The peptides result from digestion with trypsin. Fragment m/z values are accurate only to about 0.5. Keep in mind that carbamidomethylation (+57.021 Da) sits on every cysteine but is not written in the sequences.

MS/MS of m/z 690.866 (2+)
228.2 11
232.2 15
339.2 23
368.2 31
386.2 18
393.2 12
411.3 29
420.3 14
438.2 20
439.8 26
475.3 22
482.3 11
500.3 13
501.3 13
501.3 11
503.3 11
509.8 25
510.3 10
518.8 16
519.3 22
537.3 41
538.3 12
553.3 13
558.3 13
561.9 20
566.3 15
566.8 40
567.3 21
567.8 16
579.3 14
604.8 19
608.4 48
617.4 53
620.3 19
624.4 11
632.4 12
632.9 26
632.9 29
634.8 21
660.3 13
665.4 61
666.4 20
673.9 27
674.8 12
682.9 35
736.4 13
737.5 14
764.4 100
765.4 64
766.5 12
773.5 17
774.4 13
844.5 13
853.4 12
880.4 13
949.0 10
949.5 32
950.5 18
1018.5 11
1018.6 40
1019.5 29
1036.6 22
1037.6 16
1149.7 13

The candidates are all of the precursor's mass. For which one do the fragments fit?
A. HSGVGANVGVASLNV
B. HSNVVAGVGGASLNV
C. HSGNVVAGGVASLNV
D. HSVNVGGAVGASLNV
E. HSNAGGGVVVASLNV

B fits best. Ion matches (b and y): 10 for A, 19 for B, 10 for C, 13 for D and 10 for E.

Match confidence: almost certain, 99%
What each peak is:
232.2  y2
503.3  y5
617.4  y7
773.5  y9
844.5  y10
339.2  b3
438.2  b4
537.3  b5
608.4  b6
665.4  b7
764.4  b8
949.5  b11
1036.6  b12
1149.7  b13
420.3  b4-H2O
519.3  b5-H2O
1018.6  b12-H2O
736.4  a8
538.3  b5 isotope
666.4  b7 isotope
765.4  b8 isotope
950.5  b11 isotope
1037.6  b12 isotope